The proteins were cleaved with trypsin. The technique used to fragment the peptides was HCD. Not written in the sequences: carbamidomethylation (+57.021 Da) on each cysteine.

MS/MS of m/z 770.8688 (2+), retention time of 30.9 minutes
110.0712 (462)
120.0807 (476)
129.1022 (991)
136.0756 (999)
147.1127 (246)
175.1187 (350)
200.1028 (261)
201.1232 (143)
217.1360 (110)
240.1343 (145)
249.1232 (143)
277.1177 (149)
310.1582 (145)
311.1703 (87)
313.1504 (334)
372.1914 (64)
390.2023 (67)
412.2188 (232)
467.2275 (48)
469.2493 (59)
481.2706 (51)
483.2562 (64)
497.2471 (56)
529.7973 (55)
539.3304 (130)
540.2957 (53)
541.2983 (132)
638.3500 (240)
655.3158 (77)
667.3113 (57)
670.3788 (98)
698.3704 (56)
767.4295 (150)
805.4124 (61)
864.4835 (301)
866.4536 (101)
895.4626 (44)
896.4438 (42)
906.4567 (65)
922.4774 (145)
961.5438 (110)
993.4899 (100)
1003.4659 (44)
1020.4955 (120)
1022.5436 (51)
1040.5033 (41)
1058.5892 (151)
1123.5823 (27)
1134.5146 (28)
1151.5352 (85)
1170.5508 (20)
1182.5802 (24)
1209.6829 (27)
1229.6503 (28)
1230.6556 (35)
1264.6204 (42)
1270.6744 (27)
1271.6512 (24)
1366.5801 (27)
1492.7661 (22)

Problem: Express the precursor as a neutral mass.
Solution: Neutral mass = 2 × (m/z − 1.00728) = 1539.723 Da.

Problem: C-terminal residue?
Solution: Lysine (K)

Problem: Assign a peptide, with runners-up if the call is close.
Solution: {"EFLMNTLNQSDTK": 0.99}

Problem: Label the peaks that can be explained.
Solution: 120.0807 -> immonium F, 129.1022 -> y1-18, 147.1127 -> y1, 249.1232 -> a2, 277.1177 -> b2, 372.1914 -> b3-18, 390.2023 -> b3, 805.4124 -> y7, 906.4567 -> y8, 1003.4659 -> y9-17, 1020.4955 -> y9, 1134.5146 -> y10-17, 1151.5352 -> y10, 1264.6204 -> y11

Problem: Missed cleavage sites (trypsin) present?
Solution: Missed sites: 0.

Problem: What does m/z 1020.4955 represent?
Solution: m/z 1020.4955 is labelled y9, which refers to the last 9 residues (NTLNQSDTK), charge 1+.

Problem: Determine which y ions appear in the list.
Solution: y1, y7, y8, y9, y10 and y11.

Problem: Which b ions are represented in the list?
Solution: b2 and b3.